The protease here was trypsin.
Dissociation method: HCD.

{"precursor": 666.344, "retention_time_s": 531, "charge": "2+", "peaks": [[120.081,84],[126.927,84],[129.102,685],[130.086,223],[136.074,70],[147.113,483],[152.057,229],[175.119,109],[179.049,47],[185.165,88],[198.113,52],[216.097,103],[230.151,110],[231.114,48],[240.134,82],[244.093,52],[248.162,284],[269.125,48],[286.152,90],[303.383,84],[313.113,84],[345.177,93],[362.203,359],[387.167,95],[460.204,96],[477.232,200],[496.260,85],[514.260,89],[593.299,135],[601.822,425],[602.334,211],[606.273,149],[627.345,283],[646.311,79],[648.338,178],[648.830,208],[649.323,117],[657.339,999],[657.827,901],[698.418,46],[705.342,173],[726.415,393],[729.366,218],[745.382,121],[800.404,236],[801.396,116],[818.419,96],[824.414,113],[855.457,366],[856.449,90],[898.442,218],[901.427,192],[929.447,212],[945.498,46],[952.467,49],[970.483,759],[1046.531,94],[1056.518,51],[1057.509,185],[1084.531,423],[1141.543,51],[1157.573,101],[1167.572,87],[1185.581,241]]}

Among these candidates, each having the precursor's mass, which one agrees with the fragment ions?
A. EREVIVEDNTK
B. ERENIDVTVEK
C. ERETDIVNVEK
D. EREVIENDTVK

Candidate A.

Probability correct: 0.99
Annotated peaks: 129.102 is y1-H2O, 130.086 is y1-NH3, 147.113 is y1, 216.097 is int NT, 230.151 is y2-H2O, 248.162 is y2, 269.125 is b2-NH3, 286.152 is b2, 345.177 is y3-NH3, 362.203 is y3, 460.204 is y4-NH3, 477.232 is y4, 496.260 is b4-H2O, 514.260 is b4, 593.299 is b10++, 601.822 is y10++, 606.273 is y5, 627.345 is b5, 657.339 is precursor-H2O++, 657.827 is precursor-NH3++, 698.418 is a6, 705.342 is y6, 726.415 is b6, 800.404 is y7-H2O, 801.396 is y7-NH3, 818.419 is y7, 855.457 is b7, 952.467 is b8-H2O, 970.483 is b8, 1046.531 is y9, 1084.531 is b9, 1157.573 is a10, 1167.572 is b10-H2O, 1185.581 is b10